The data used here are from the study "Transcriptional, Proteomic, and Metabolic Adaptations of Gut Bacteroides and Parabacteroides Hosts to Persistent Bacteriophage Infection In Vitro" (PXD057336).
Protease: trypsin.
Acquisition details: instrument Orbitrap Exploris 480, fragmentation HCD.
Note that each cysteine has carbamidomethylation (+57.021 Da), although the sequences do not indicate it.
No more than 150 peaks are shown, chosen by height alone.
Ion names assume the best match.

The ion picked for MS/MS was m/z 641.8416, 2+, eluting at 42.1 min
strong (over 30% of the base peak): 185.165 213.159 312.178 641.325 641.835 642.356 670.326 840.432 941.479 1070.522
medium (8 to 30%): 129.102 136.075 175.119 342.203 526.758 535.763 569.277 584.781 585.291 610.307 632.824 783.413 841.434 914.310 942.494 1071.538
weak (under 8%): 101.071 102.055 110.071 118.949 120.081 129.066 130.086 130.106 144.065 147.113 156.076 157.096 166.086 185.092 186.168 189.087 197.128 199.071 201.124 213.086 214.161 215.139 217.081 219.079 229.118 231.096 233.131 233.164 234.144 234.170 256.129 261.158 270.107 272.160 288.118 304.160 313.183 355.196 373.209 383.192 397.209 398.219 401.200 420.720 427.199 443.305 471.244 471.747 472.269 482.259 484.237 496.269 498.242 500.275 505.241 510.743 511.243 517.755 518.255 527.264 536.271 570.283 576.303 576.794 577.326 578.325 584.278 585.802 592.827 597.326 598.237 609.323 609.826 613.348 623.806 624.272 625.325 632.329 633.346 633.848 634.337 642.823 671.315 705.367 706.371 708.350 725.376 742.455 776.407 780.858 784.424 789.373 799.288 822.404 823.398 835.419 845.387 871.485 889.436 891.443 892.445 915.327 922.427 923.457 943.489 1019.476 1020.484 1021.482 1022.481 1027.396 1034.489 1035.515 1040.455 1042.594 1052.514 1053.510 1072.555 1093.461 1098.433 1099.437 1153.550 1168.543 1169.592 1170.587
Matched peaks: 185.17 a2; 1070.52 y10; 213.16 b2; 312.18 y2; 941.48 y9; 840.43 y8; 670.33 y6; 569.28 y5; 175.12 y1; 535.76 y10(2+); 783.41 y7; 526.76 y10-18(2+); 342.20 b3; 841.43 y8 isotope; 1052.51 y10-18; 471.24 y9(2+); 498.24 y4; 527.26 y10-18(2+) isotope; 1169.59 y11; 1053.51 y10-18 isotope; 229.12 internal-VE; 500.28 b5; 102.06 immonium E; 201.12 internal-VE-28; 110.07 immonium H; 570.28 y5 isotope; 186.17 a2 isotope; 213.09 internal-ET-18; 313.18 y2 isotope; 214.16 b2 isotope; 420.72 y8(2+); 471.75 y9(2+) isotope; 288.12 internal-ETG; 373.21 internal-TGLT; 272.16 internal-TGL; 231.10 internal-ET; 270.11 internal-ETG-18; 482.26 b5-18; 197.13 internal-LT-18; 1170.59 y11 isotope; 401.20 internal-ETGL; 215.14 internal-LT; 823.40 y8-17
Call: IVETGLTAADHR
Assignment confidence: 99%
Competing matches: nothing close
Modified residues: none
Calculated mass: 1281.6677 Da
Error: +0.7 ppm
Matched intensity: 41%
Bond coverage: 10 of 11
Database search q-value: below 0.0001
Measured neutral mass: 1281.669 Da
Order not shown by the fragments: A9-D10